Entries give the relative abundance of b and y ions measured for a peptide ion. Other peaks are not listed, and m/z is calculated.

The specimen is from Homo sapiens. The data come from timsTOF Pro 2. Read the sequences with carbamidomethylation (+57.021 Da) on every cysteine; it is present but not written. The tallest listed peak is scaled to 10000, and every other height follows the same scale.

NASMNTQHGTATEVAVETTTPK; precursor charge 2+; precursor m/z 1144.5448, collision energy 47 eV
peak 244.166 / 5166 [y2]
peak 676.351 / 5981 [y6]
peak 747.309 / 8359 [b7]
peak 775.420 / 10000 [y7]
peak 884.368 / 5327 [b8]
peak 945.525 / 9180 [y9]

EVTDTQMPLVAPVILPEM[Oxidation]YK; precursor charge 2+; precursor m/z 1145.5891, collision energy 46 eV
peak 674.299 / 2712 [b6]
peak 683.307 / 4788 [y5]
peak 796.391 / 4321 [y6]
peak 805.340 / 10000 [b7]
peak 909.475 / 7119 [y7]
peak 1015.477 / 4280 [b9]
peak 1105.596 / 9023 [y9]
peak 1114.545 / 3645 [b10]
peak 1176.633 / 2457 [y10]
peak 1185.582 / 5254 [b11]
peak 1485.839 / 2754 [y13]
peak 1494.787 / 1144 [b14]

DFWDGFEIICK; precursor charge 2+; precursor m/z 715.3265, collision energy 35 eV
peak 420.228 / 9741 [y3]
peak 533.312 / 8228 [y4]
peak 621.230 / 6040 [b5]
peak 662.354 / 5991 [y5]
peak 768.299 / 1406 [b6]
peak 866.444 / 10000 [y7]
peak 897.341 / 6978 [b7]
peak 981.471 / 6875 [y8]

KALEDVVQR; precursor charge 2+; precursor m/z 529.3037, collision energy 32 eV
peak 303.178 / 10000 [y2]
peak 313.223 / 4905 [b3]
peak 402.246 / 4597 [y3]
peak 442.266 / 4751 [b4]
peak 501.314 / 7163 [y4]
peak 557.293 / 5132 [b5]
peak 616.341 / 5898 [y5]
peak 656.361 / 6284 [b6]
peak 745.384 / 5938 [y6]
peak 755.430 / 5210 [b7]
peak 858.468 / 9463 [y7]
peak 883.488 / 3562 [b8]
peak 929.505 / 7778 [y8]

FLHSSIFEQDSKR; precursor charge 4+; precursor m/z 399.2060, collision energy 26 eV
peak 303.214 / 4976 [y2]
peak 381.691 / 8027 [y6 2+]
peak 390.246 / 5352 [y3]
peak 398.219 / 4038 [b3]
peak 455.225 / 7510 [y7 2+]
peak 481.243 / 6807 [b8 2+]
peak 485.251 / 9341 [b4]
peak 505.273 / 5728 [y4]
peak 555.283 / 5024 [y9 2+]
peak 572.283 / 8594 [b5]
peak 633.331 / 5068 [y5]
peak 685.367 / 10000 [b6]
peak 762.374 / 6807 [y6]
peak 832.435 / 2864 [b7]
peak 909.442 / 7607 [y7]

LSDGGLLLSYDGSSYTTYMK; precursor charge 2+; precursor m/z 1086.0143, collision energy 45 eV
peak 543.277 / 10000 [b6]
peak 643.312 / 6626 [y5]
peak 656.361 / 7832 [b7]
peak 769.445 / 8091 [b8]
peak 806.375 / 5732 [y6]
peak 856.477 / 1465 [b9]
peak 893.407 / 4014 [y7]
peak 1037.461 / 3184 [y9]
peak 1152.488 / 8979 [y10]
peak 1402.583 / 3821 [y12]
peak 1515.667 / 3057 [y13]

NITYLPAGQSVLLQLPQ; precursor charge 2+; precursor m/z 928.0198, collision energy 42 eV
peak 228.134 / 6934 [b2]
peak 244.129 / 10000 [y2]
peak 329.182 / 3281 [b3]
peak 357.213 / 4102 [y3]
peak 492.245 / 1614 [b4]
peak 598.356 / 3281 [y5]
peak 605.329 / 3359 [b5]
peak 702.382 / 3784 [b6]
peak 711.440 / 2856 [y6]
peak 958.499 / 3254 [b9]
peak 1045.531 / 3042 [b10]
peak 1144.600 / 2380 [b11]
peak 1250.710 / 2355 [y12]
peak 1370.768 / 3254 [b13]
peak 1611.911 / 4443 [b15]

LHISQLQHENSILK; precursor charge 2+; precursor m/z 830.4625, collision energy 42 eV
peak 251.150 / 6646 [b2]
peak 364.234 / 6709 [b3]
peak 460.313 / 5381 [y4]
peak 574.356 / 8672 [y5]
peak 579.325 / 8481 [b5]
peak 692.409 / 6899 [b6]
peak 703.398 / 7910 [y6]
peak 820.468 / 6011 [b7]
peak 840.457 / 7026 [y7]
peak 957.526 / 7217 [b8]
peak 1086.569 / 2722 [b9]
peak 1209.659 / 10000 [y10]
peak 1287.644 / 4746 [b11]

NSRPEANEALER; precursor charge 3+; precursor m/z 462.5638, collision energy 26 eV
peak 417.246 / 8496 [y3]
peak 488.283 / 5361 [y4]
peak 584.279 / 10000 [b5]
peak 617.325 / 9697 [y5]
peak 636.321 / 8857 [y11 2+]
peak 1082.522 / 5781 [b10]

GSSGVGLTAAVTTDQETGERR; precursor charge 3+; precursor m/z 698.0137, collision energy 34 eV
peak 331.220 / 6411 [y2]
peak 388.183 / 3647 [b5]
peak 730.373 / 7939 [b9]
peak 767.876 / 9414 [y14 2+]
peak 852.929 / 7764 [y16 2+]
peak 974.490 / 10000 [y19 2+]
peak 1091.508 / 4766 [y9]

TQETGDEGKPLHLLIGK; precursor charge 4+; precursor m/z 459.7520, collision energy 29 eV
peak 230.114 / 5625 [b2]
peak 317.218 / 5312 [y3]
peak 340.726 / 10000 [y6 2+]
peak 430.302 / 8213 [y4]
peak 445.795 / 6162 [y8 2+]
peak 543.386 / 8125 [y5]
peak 602.874 / 7856 [y11 2+]
peak 660.388 / 5850 [y12 2+]
peak 680.445 / 5356 [y6]
peak 688.898 / 5806 [y13 2+]
peak 760.391 / 5312 [b14 2+]
peak 793.529 / 5400 [y7]
peak 890.582 / 5225 [y8]
peak 1156.548 / 5981 [b11]

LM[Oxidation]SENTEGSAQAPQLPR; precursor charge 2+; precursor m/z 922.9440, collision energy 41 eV
peak 272.172 / 9819 [y2]
peak 591.244 / 10000 [b5]
peak 610.367 / 9346 [y5]
peak 681.404 / 4761 [y6]
peak 809.463 / 8335 [y7]
peak 1024.553 / 9346 [y10]
peak 1235.521 / 5771 [b12]